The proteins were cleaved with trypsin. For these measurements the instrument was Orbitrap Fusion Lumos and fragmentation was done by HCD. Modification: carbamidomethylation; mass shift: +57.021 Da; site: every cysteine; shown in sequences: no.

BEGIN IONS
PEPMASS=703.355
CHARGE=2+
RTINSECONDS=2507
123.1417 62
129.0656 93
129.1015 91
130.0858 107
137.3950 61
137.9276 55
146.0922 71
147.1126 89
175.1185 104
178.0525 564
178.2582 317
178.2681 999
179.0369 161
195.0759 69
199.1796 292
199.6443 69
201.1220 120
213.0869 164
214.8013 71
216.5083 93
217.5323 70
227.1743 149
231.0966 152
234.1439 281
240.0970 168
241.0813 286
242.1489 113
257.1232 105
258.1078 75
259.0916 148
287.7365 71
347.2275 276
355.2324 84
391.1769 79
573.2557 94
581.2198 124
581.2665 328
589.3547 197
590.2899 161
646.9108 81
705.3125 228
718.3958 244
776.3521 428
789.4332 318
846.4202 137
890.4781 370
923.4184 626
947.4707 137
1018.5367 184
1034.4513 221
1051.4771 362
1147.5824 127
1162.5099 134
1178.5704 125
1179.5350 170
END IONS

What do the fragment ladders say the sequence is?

The precursor appears at m/z 703.355 with charge 2+; its neutral mass is 1404.695 Da.

The y ions, taken from the C-terminus, build up from water plus a proton (19.018):
y1 175.1185: +156.1007 = R
y? 590.2899: +415.1714 = an open gap
y? 705.3125: +115.0226 = D
y? 776.3521: +71.0396 = A
y? 923.4184: +147.0663 = F
y? 1051.4771: +128.0587 = Q
y? 1179.5350: +128.0579 = Q
Beyond the last y ion, up to the whole peptide (MH+): 226.17 = maybe L/I + L/I

Beginning at a proton (1.007), read the b ions from the N-terminus:
b2 227.1743: +226.1670 = maybe L/I + L/I
b3 355.2324: +128.0581 = Q

Combined: (226.1670 Da)QQFAD(415.1714 Da)R. These steps give only the mass of each gap.

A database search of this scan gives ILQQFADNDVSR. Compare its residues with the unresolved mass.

The gap of 226.1670 is IL, calculated 226.168.
The gap of 415.1714 is NDVS, calculated 415.170.
The whole peptide comes to 1404.700 Da, against 1404.695 measured.

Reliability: 99%
Ions assigned: y8 at 923.4184 | y7 at 776.3521 | y9 at 1051.4771 | y10-H2O 2+ at 581.2665 | a2 at 199.1796 | y6 at 705.3125 | y9-NH3 at 1034.4513 | y10 at 1179.5350 | y5 at 590.2899 | b2 at 227.1743 | y10-NH3 at 1162.5099 | y1 at 175.1185 | y5-NH3 at 573.2557 | b3 at 355.2324